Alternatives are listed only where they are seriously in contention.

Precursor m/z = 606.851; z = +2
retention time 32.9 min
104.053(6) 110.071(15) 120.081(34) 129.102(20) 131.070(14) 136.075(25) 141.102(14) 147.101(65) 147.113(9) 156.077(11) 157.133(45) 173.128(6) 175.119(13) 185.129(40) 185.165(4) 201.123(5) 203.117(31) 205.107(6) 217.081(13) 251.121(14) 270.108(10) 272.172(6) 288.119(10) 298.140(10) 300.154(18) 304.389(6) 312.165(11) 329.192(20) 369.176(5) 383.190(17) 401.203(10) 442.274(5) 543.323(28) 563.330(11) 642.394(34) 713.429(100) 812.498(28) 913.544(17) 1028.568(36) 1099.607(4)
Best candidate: LADTVAVTLGPR
Conf.: 99%
Other candidates: n/a
Mods: none; Chemical formula: C53H93N15O17; Calculated mass: 1211.6874 Da; Cleavages seen: 11 of 11; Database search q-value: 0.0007; Neutral mass: 1211.687 Da
Identified fragments:
104.053(6)[?] 110.071(15)[?] 120.081(34)[?] 129.102(20)[?] 131.070(14)[?] 136.075(25)[?] 141.102(14)[?] 147.101(65)[?] 147.113(9)[?] 156.077(11)[?] 157.133(45)[a2] 173.128(6)[internal TV-CO] 175.119(13)[y1] 185.129(40)[b2] 185.165(4)[?] 201.123(5)[internal TV] 203.117(31)[?] 205.107(6)[?] 217.081(13)[internal DT] 251.121(14)[?] 270.108(10)[internal ADT-H2O] 272.172(6)[y2] 288.119(10)[internal ADT] 298.140(10)[?] 300.154(18)[b3] 304.389(6)[?] 312.165(11)[y3-NH3] 329.192(20)[y3] 369.176(5)[?] 383.190(17)[b4-H2O] 401.203(10)[b4] 442.274(5)[y4] 543.323(28)[y5] 563.330(11)[?] 642.394(34)[y6] 713.429(100)[y7] 812.498(28)[y8] 913.544(17)[y9] 1028.568(36)[y10] 1099.607(4)[y11]

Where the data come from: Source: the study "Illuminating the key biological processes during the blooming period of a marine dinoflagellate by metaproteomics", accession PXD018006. organism=Prorocentrum donghaiense. The sample: material: cells (field phytoplankton); setting: coastal sea, dinoflagellate bloom area; extract: tryptic peptides, high-pH reversed-phase fraction. The digest was prepared with trypsin. Precursors were fragmented using HCD; instrument: Q Exactive HF.